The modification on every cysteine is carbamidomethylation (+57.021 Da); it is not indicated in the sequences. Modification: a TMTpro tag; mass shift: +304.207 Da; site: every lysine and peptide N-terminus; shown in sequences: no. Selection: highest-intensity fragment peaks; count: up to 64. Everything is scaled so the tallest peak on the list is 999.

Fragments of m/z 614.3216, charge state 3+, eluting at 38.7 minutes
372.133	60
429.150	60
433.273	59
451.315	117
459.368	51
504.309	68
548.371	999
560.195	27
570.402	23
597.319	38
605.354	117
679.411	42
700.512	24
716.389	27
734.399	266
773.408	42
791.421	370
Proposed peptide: QATEGPCNMPK
P(correct): 99%
Molecular formula: C65[13C]14H131N17[15N]4O24S2
Calculated mass: 1839.9468 Da
Source protein: Enoyl-CoA delta isomerase 2 (ECI2, O75521)
Organism: Homo sapiens
Ions assigned: 451.315 = y1 | 548.371 = y2 | 679.411 = y3 | 433.273 = b1 | 504.309 = b2 | 605.354 = b3 | 734.399 = b4 | 791.421 = b5 | 716.389 = b4-H2O | 773.408 = b5-H2O | 372.133 = internal-PCN

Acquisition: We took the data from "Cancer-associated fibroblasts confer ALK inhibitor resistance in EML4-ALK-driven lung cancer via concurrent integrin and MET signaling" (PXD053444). The sample was prepared from Homo sapiens. Proteins were digested with trypsin. Measurements were performed with Q Exactive as the instrument.